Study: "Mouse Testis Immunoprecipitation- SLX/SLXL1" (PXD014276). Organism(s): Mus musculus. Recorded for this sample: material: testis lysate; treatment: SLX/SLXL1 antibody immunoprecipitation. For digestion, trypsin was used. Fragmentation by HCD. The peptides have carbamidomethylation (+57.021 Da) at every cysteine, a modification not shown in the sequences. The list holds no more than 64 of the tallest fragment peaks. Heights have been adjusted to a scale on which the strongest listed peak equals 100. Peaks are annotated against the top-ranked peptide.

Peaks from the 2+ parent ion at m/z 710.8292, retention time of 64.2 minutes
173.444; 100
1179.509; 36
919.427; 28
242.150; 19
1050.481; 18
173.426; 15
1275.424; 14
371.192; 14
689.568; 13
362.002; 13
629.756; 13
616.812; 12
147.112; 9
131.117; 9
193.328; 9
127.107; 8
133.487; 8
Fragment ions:
1179.509 → y10
919.427 → y8
242.150 → b2
371.192 → b3
147.112 → y1
Candidate: IQEMGANEQSWK
Confidence: 0.90
Close rivals: -
Mods: none | Chemical formula: C60H93N17O21S | Source protein: Testis expressed gene 21 (Tex21, Q9R0U9) | Protein positions: 308-319 | Protein's organism: Mus musculus | Order taken from the database: I1-Q2, G5-W11